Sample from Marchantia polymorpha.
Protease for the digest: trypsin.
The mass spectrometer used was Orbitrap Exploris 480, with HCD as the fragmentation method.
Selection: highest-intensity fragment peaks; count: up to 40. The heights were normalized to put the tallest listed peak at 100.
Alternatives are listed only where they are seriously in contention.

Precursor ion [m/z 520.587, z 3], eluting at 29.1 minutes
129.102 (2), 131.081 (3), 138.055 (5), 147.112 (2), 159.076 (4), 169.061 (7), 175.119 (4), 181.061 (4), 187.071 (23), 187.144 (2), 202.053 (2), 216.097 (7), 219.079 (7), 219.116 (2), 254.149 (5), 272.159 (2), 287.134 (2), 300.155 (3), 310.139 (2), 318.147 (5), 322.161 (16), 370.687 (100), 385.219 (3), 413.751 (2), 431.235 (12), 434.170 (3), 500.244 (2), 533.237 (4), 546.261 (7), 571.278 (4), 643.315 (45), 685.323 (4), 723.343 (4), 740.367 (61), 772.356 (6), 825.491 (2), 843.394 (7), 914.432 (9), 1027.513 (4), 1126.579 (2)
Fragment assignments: 147.112 y1+ +K, 385.219 y3+ +HT, 500.244 y4+ +D, 571.278 y5+ +A, 685.323 y6+ +N, 772.356 y7+ +S, 843.394 y8+ +A, 914.432 y9+ +A, 1027.513 y10+ +L, 1126.579 y11+ +V, 216.097 b2+ +SQ, 287.134 b3+ +A, 434.170 b4+ +M[+15.9949], 533.237 b5+ +V, 129.102 y1-H2O+
Hits:
- SQAM[+15.9949]VLAASNADHTK, probable
Modifications: oxidation on M4
Bond coverage: 12 of 14
Order not fixed by the main ion series: S1-Q2, H13-T14
Likely co-fragmented peptide: EGIPPDQQR/2 at m/z 520.26, with 175.119 y1+, 187.071 b2+, 300.155 b3+, 431.235 y3+, 546.261 y4+, 643.315 y5+, 740.367 y6+